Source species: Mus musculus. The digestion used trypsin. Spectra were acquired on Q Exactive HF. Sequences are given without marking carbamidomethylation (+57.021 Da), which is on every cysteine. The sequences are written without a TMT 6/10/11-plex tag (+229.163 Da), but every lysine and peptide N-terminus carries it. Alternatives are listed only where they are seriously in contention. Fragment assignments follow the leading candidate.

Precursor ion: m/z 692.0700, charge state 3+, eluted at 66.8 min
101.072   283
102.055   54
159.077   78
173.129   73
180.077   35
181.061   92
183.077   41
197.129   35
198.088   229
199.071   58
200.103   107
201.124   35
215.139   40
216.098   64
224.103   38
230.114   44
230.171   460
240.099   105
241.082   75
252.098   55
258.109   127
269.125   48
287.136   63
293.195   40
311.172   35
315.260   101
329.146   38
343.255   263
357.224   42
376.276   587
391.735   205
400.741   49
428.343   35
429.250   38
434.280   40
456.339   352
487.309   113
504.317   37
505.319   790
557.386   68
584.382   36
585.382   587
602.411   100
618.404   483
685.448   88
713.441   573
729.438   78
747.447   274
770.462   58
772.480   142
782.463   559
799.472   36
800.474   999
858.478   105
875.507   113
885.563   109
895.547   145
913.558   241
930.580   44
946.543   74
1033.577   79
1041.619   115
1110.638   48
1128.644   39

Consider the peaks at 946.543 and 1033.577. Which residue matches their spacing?
The separation is 87.034, consistent with serine (S) at residue mass 87.032.

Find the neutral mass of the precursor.
Mass (neutral) 2073.188 Da, computed as (m/z − 1.00728) × 3.

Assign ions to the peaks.
376.276 is y1 +K, 505.319 is y2 +E, 618.404 is y3 +I, 747.447 is y4 +E, 875.507 is y5 +Q, 946.543 is y6 +A, 1033.577 is y7 +S, 343.255 is b1 +L, 456.339 is b2 +L, 585.382 is b3 +E, 713.441 is b4 +Q, 800.474 is b5 +S, 913.558 is b6 +I, 1041.619 is b7 +Q, 1128.644 is b8 +S, 487.309 is y2-H2O, 729.438 is y4-H2O, 858.478 is y5-NH3, 429.250 is y5-H2O++, 782.463 is b5-H2O, 895.547 is b6-H2O, 1110.638 is b8-H2O, 315.260 is a1, 428.343 is a2, 557.386 is a3, 685.448 is a4, 772.480 is a5, 885.563 is a6, 159.077 is int SA, 173.129 is int SI-CO, 198.088 is int QS-H2O, 200.103 is int AQ, 201.124 is int SI, 216.098 is int QS, 230.114 is int EQ-CO, 240.099 is int EQ-H2O, 258.109 is int EQ, 269.125 is int QSA-H2O, 287.136 is int QSA, 329.146 is int AQE, 101.072 is imm. Q, 102.055 is imm. E, 230.171 is intact tag

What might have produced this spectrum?
LLEQSIQSAQEIEK
P(correct): 99%

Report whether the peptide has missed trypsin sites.
No site was missed.

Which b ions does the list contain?
b1, b2, b3, b4, b5, b6, b7 and b8.

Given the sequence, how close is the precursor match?
By calculation the m/z is 692.0647, which means an error of +7.6 ppm.

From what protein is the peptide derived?
Dystrophin (Dmd, P11531), residues 1366 to 1379.